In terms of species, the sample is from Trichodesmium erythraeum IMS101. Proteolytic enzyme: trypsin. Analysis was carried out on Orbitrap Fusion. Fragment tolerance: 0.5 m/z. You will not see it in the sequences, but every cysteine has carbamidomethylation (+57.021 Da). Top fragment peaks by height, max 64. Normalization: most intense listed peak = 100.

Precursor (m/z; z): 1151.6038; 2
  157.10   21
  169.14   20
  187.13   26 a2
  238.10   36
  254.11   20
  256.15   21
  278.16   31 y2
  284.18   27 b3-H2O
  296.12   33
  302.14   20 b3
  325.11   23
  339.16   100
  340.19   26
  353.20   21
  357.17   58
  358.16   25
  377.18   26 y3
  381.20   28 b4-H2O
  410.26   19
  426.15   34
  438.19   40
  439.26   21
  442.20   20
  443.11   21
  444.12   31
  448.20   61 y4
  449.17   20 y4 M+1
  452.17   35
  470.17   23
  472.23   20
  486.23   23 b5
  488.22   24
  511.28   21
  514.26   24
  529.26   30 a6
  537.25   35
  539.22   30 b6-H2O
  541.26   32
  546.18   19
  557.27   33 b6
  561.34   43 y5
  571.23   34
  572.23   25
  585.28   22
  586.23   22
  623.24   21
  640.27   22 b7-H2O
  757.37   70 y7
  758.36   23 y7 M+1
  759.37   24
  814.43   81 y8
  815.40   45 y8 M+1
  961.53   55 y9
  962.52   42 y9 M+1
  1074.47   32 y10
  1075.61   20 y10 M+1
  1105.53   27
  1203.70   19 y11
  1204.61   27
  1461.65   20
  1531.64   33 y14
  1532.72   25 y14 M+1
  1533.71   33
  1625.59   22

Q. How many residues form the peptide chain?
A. Residues: 22.

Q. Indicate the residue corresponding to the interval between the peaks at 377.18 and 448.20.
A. Spacing 71.02 -> alanine (A), residue mass 71.04.

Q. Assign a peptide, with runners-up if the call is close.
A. DVSPSATIAQEEIFGPVLAVMK
Match confidence: confident, 99%

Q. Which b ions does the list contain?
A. b3, b5 and b6.

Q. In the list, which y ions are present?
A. y2, y3, y4, y5, y7, y8, y9, y10, y11 and y14.